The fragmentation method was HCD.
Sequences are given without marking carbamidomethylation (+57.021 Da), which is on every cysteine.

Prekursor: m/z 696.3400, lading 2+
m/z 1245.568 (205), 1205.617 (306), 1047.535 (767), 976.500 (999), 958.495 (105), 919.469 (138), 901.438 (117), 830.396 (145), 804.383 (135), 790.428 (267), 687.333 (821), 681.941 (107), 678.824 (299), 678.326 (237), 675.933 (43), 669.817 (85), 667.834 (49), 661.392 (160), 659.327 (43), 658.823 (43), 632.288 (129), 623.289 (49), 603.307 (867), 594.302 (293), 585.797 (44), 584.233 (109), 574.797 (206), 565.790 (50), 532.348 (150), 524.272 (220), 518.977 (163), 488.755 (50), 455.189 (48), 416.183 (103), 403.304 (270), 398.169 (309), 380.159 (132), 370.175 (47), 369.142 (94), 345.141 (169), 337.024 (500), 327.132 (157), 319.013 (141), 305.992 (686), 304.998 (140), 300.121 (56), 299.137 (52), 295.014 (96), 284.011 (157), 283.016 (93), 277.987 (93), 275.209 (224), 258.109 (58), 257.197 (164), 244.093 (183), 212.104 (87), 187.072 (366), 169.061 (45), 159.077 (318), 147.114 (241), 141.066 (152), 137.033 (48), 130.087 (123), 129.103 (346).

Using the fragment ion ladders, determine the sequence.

The neutral mass of the precursor (m/z 696.3400, 2+) is 1390.665 Da.

In the y series, reading runs from the C-terminus and begins at water plus a proton (19.018):
y1 147.114: +128.096 = K
y2 275.209: +128.095 = K
y3 403.304: +128.095 = K
y4 532.348: +129.044 = E
y5 661.392: +129.044 = E
y6 790.428: +129.036 = E
y7 919.469: +129.041 = E
y8 976.500: +57.031 = G
y9 1047.535: +71.035 = A
y11 1205.617: +158.082 = a gap, perhaps A + S, or G + T
Step from the last y ion to MH+: 186.06 = a gap, perhaps A + D, or E + G

b ladder, read from the N-terminal end, beginning with a proton (1.007):
b 187.072: +186.065 = a gap, perhaps W, or A + D, or E + G
b 244.093: +57.021 = G
b 345.141: +101.048 = T
b 416.183: +71.042 = A
b 1245.568: +829.385 = a gap of unknown composition
Delta (MH+ - H2O - last b): 128.09 = K

Putting the steps together: <gap 186.065>GTAGEEEEKKK. This is not a full sequence.

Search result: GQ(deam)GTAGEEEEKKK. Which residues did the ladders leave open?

GQ(deam) accounts for the 186.065 gap (calc. 186.064).
The whole peptide comes to 1390.658 Da, against 1390.665 measured.

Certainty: near certain, 99%
Matched peaks: y8 at 976.500, y11++ at 603.307, precursor-H2O++ at 687.333, y9 at 1047.535, b2 at 187.072, y1-H2O at 129.103, a2 at 159.077, b5-H2O at 398.169, y11 at 1205.617, y11-H2O++ at 594.302, y3 at 403.304, y6 at 790.428, y1 at 147.114, y2 at 275.209, y9++ at 524.272, y10++ at 574.797, b12 at 1245.568, b3 at 244.093, b4 at 345.141, y2-H2O at 257.197, y5 at 661.392, b4-H2O at 327.132, y4 at 532.348, y7 at 919.469, y1-NH3 at 130.087, b7-H2O at 584.233, y8-H2O at 958.495, b5 at 416.183, int AGE at 258.109, y10-H2O++ at 565.790, y8++ at 488.755, y12++ at 667.834, b12++ at 623.289, b6-H2O at 455.189, b2-H2O at 169.061, y12-H2O++ M+1 at 659.327, y12-H2O++ at 658.823